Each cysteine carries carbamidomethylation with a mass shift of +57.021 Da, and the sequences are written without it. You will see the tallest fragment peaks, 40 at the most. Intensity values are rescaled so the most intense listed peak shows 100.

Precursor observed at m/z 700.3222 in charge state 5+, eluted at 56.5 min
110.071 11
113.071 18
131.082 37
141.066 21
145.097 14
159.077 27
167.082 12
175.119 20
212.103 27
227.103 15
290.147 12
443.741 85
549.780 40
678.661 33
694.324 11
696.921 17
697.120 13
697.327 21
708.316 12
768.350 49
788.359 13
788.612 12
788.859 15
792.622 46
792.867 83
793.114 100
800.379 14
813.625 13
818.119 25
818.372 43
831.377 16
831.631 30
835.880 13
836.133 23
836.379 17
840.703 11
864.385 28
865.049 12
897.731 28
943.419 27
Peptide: GTATPELHTATDYRDGPDGNSNEPDTRPLEDR 90%
Mods: none | Theoretical neutral mass: 3496.5727 Da | Residues the ladder does not order: G1-T2, A3-L7, T9-D12, Y13-D18, G19-E23, P24-D25, T26-E30
Assigned peaks: 175.119: y1, 290.147: y2, 443.741: y7++, 549.780: y9++, 800.379: y14++, 768.350: y20+++, 897.731: y24+++, 943.419: y25+++, 159.077: b2, 141.066: b2-H2O, 212.103: b3-H2O, 131.082: a2, 696.921: prec-NH3^5, 110.071: immonium H, 697.120: prec-NH3^5 iso1, 697.327: prec-NH3^5 iso2

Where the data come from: The biological source of the sample is Homo sapiens. Conditions of this sample: method: Q Exactive, LC-MS/MS. Protease for the digest: trypsin. Fragmentation method: HCD.